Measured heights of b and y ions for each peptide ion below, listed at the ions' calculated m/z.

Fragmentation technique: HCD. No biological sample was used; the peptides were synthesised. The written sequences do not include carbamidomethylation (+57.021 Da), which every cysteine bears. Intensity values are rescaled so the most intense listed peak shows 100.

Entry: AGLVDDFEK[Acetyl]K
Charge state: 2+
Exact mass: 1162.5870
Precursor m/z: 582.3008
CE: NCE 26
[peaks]
129.066	1 <b2>
147.113	14 <y1>
242.150	46 <b3>
317.218	10 <y2>
341.218	12 <b4>
446.261	4 <y3>
456.245	2 <b5>
461.729	5 <y7(2+)>
518.271	7 <y8(2+)>
546.782	1 <y9(2+)>
593.329	9 <y4>
708.356	17 <y5>
823.383	100 <y6>
922.452	53 <y7>
1017.489	2 <b9>
1035.536	6 <y8>
1092.557	2 <y9>

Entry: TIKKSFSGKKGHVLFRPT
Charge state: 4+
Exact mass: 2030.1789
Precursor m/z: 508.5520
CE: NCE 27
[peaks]
215.139	12 <b2>
433.923	6 <b12(3+)>
466.945	41 <b13(3+)>
504.640	24 <b14(3+)>
520.288	24 <y4>
563.658	18 <y15(3+)>
606.356	100 <y16(3+)>
620.370	6 <y11(2+)>
633.372	29 <y5>
650.380	12 <b12(2+)>
663.886	12 <y12(2+)>
780.936	6 <y14(2+)>

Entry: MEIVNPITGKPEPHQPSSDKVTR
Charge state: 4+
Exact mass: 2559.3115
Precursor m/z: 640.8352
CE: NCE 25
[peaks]
261.090	63 <b2>
374.174	17 <b3>
445.241	7 <y8(2+)>
473.243	7 <b4>
557.956	3 <b15(3+)>
587.286	7 <b5>
588.639	3 <y16(3+)>
626.326	27 <y11(2+)>
658.685	40 <y18(3+)>
696.699	57 <y19(3+)>
729.722	53 <y20(3+)>
739.373	13 <y13(2+)>
767.417	100 <y21(3+)>
810.431	40 <y22(3+)>
831.932	10 <y15(2+)>
882.455	10 <y16(2+)>
889.474	20 <y8>
987.524	13 <y18(2+)>
1044.545	3 <y19(2+)>

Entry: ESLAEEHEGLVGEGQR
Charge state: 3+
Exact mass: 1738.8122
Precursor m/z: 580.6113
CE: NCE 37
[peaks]
175.119	12 <y1>
217.082	8 <b2>
303.178	2 <y2>
323.169	1 <y6(2+)>
360.199	35 <y3>
489.242	11 <y4>
530.246	1 <b5>
541.273	23 <y10(2+)>
546.263	100 <y5>
548.251	3 <b10(2+)>
605.794	4 <y11(2+)>
645.331	35 <y6>
670.315	5 <y12(2+)>
705.834	16 <y13(2+)>
758.416	6 <y7>
762.376	4 <y14(2+)>
805.892	1 <y15(2+)>
815.437	38 <y8>
944.480	26 <y9>
982.411	2 <b9>
1081.538	5 <y10>
1210.581	2 <y11>

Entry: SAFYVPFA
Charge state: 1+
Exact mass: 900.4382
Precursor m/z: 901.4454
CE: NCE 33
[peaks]
159.076	4 <b2>
237.123	15 <y2>
306.145	100 <b3>
334.176	58 <y3>
433.245	5 <y4>
469.208	30 <b4>
568.277	4 <b5>

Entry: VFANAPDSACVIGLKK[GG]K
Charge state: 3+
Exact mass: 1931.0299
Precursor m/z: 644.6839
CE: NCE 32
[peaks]
147.113	12 <y1>
247.144	43 <b2>
318.181	7 <b3>
389.251	14 <y2>
432.224	4 <b4>
503.261	9 <b5>
517.346	13 <y3>
530.321	5 <y8(2+)>
609.355	17 <y10(2+)>
630.430	7 <y4>
666.869	9 <y11(2+)>
687.451	36 <y5>
715.395	100 <y12(2+)>
750.914	23 <y13(2+)>
800.535	26 <y6>
802.373	4 <b8>
807.935	12 <y14(2+)>
843.454	15 <y15(2+)>
899.604	8 <y7>
916.988	4 <y16(2+)>
1059.634	13 <y8>
1130.671	6 <y9>
1217.703	5 <y10>
1332.730	5 <y11>
1429.783	10 <y12>

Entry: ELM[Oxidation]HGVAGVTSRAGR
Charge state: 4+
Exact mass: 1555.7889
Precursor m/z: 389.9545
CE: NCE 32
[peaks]
175.119	11 <y1>
230.143	1 <y4(2+)>
232.140	2 <y2>
273.659	5 <y5(2+)>
303.178	7 <y3>
324.183	32 <y6(2+)>
325.189	2 <y10(3+)>
373.717	17 <y7(2+)>
389.883	13 <y12(3+)>
402.228	100 <y8(2+)>
437.746	85 <y9(2+)>
438.895	3 <y13(3+)>
487.281	7 <y10(2+)>
515.791	31 <y11(2+)>
546.311	1 <y5>
584.321	5 <y12(2+)>
647.358	4 <y6>
874.485	1 <y9>